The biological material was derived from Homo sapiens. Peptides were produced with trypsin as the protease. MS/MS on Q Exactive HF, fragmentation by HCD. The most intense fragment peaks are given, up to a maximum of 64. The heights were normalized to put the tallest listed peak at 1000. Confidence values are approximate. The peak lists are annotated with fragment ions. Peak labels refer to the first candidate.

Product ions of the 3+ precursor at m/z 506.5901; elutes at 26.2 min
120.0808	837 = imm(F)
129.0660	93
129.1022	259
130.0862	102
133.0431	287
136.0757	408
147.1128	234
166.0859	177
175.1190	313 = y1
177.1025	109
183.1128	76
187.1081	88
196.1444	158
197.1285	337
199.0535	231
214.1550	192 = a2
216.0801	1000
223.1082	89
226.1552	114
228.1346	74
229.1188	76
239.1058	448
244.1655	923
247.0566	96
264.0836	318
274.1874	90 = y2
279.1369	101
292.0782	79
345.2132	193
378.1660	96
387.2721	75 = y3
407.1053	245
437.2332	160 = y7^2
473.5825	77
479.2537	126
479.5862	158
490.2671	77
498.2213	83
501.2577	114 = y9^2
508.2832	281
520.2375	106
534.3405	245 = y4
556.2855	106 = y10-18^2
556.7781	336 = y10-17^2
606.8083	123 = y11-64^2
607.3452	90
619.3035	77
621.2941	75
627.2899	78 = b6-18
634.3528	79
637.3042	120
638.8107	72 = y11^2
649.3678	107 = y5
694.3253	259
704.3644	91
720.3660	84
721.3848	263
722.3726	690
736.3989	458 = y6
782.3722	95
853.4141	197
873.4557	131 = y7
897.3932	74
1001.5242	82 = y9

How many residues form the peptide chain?
Residue count: 13.

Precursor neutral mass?
1516.748 Da, obtained as 3 × (m/z − 1.00728).

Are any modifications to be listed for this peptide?
Yes, report oxidation on M3.

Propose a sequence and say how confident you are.
QIM[+15.9949]QGAHSDFIVR
Estimated confidence: firm
Looks chimeric with: C[+57.0215]MDVYTPK, 2+, precursor 507.23. Ions: y1 = 147.1128, y2 = 244.1655, b2 = 292.0782, y3 = 345.2132, b3 = 407.1053, y5 = 607.3452, y6 = 722.3726, y7 = 853.4141